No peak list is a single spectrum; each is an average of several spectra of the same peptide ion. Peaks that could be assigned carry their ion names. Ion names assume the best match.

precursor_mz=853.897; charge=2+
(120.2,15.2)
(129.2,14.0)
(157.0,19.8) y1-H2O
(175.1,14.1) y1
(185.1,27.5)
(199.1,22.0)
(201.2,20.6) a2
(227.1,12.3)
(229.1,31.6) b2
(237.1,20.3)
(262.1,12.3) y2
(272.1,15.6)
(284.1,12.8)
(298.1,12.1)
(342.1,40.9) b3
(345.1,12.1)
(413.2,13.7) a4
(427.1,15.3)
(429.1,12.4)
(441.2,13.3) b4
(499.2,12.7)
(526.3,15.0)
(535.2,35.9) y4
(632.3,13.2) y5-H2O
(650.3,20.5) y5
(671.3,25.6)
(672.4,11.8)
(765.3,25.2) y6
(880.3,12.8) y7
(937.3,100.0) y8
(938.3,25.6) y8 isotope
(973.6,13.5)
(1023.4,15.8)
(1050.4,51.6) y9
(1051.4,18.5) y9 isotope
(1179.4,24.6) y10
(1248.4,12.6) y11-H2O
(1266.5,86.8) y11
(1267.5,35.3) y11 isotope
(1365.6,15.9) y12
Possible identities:
1. LDIVSEIGDDDSWSR | 0.99
Chemical formula: C72H111N19O29
Cleavages seen: 12 of 14

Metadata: Taxon: Zea mays. Precursor fragmentation: HCD. Fragment m/z values are accurate only to about 0.5.